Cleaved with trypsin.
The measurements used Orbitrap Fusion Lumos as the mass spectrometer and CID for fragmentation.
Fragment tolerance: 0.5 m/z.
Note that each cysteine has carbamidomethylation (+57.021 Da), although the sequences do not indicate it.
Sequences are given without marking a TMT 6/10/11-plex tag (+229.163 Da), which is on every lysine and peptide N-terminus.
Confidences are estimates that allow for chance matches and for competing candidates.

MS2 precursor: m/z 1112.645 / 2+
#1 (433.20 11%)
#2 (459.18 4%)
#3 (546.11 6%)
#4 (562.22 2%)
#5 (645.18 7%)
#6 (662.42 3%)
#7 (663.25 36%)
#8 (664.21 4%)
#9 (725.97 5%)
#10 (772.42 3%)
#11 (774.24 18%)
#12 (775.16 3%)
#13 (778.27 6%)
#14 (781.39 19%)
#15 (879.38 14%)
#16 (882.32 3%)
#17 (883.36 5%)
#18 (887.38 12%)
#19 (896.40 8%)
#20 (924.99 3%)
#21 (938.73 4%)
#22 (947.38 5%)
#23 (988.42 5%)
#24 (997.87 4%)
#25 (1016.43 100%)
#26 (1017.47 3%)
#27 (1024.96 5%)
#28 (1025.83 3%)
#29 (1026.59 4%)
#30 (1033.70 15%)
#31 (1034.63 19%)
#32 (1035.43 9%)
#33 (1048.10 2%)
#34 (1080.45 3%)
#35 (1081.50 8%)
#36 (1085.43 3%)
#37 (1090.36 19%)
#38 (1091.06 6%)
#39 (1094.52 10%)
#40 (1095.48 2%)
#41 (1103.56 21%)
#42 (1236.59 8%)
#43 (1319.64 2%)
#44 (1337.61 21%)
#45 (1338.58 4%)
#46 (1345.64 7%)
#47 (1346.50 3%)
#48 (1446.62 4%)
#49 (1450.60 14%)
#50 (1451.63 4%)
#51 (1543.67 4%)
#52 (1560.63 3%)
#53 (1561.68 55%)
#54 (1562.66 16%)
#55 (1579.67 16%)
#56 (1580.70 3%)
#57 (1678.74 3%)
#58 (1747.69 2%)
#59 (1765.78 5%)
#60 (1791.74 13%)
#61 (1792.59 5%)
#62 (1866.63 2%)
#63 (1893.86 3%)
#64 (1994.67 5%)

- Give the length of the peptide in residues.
  A total of 14 residues.

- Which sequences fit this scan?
  #1 TQSVEITKTDTEGK [confident]

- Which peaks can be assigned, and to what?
  b10 (1561.68); y4 (663.25); y8 (1337.61); p-H2O^2 (1103.56); b10^2 or y10-H2O^2 (781.39); b5 (774.24); y10 (1579.67); y9 (1450.60); y6 (879.38); b12 (1791.74); b6 (887.38); y2 (433.20); b12^2 (896.40); y7 (1236.59); b8 (1345.64); b3 (546.11); y5 (778.27); b7 (988.42); b12 M+1 (1792.59); y12 (1765.78); y9^2 (725.97); y12^2 (883.36); y13^2 (947.38); y9 M+1 (1451.63); b10-H2O (1543.67); y8 M+1 (1338.58); b2 (459.18); y4 M+1 (664.21); b9 (1446.62); b8 M+1 (1346.50); y11 (1678.74); b5 M+1 (775.16); y13 (1893.86); y10 M+1 (1580.70); y3 (562.22); y8-H2O (1319.64)

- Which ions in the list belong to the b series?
  b2, b3, b5, b6, b7, b8, b9, b10 and b12.